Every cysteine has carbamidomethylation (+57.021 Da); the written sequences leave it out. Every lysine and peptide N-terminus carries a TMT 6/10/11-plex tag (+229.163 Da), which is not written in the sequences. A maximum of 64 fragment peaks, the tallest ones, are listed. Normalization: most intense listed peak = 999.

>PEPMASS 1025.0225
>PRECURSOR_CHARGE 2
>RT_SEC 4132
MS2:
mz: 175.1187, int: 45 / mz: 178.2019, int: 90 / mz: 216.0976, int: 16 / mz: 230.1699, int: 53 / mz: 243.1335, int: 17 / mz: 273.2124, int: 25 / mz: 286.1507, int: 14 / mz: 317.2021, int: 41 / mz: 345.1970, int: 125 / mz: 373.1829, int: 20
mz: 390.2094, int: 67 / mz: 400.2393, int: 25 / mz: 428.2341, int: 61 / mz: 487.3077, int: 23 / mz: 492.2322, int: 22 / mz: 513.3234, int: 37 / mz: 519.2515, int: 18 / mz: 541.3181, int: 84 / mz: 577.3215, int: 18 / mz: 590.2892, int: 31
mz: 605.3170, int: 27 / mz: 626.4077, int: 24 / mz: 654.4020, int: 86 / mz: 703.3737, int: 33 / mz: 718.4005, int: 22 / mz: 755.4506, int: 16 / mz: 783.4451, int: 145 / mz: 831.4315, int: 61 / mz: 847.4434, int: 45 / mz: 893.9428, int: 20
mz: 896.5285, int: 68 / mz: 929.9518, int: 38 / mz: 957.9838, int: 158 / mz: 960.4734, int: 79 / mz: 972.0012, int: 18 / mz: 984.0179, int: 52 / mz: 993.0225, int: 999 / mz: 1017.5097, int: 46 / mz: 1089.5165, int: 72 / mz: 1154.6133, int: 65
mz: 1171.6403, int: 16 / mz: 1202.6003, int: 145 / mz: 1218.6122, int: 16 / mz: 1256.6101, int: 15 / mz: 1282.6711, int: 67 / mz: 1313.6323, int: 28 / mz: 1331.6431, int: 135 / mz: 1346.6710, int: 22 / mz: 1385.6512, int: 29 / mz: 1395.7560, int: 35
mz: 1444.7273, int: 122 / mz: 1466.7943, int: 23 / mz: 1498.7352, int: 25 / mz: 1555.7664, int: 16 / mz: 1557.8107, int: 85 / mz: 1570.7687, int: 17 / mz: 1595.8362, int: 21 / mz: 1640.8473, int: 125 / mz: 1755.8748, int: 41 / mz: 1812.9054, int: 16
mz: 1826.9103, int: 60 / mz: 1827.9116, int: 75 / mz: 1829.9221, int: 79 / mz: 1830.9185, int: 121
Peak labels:
- precursor-CH4SO++, 993.0225
- b5-CH4SO, 783.4451
- y10, 1202.6003
- y11, 1331.6431
- b1, 345.1970
- y14-CH4SO, 1640.8473
- y12, 1444.7273
- b4-CH4SO, 654.4020
- y13, 1557.8107
- b3-CH4SO, 541.3181
- y8, 960.4734
- y9, 1089.5165
- b6-CH4SO, 896.5285
- y3, 390.2094
- b9-CH4SO, 1282.6711
- b8-CH4SO, 1154.6133
- y7, 831.4315
- b2-CH4SO, 428.2341
- cleaved tag, 230.1699
- y1, 175.1187
- b5, 847.4434
- a1, 317.2021
- b10-CH4SO, 1395.7560
- y6, 703.3737
- y5, 590.2892
- y11-H2O, 1313.6323
- b3, 605.3170
- b11-CH4SO, 1466.7943
- b4, 718.4005
- b2, 492.2322
- b9, 1346.6710
- b12-CH4SO, 1595.8362
- y3-NH3, 373.1829
- y4, 519.2515
- a3, 577.3215
- b8, 1218.6122
- y2-NH3, 286.1507
First choice: DM[Oxidation]LLELEEQLAESQR
Confidence in the match: high
Competing matches: none
Mods: oxidation on M2
Chemical formula: C83[13C]4H146N21[15N]O32S
Error: +0.3 ppm
Explained intensity: 74%
Bond coverage: 13 of 14
Protein match: Leucine-rich repeat flightless-interacting protein 1 (Lrrfip1, Q3UZ39)
Measured neutral mass: 2048.030 Da

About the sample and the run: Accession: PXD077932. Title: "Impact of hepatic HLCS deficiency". The specimen is from Mus musculus. Sample conditions: run type: fraction series; material: liver; genotype: Hlcs floxed; time: 24 h fasted; tmt mix: eGFP-injected control and iCre-injected Hlcs liver knockout; fraction: 22. The protein sample was treated with trypsin for digestion. Which instrument and fragmentation? Orbitrap Fusion Lumos and HCD.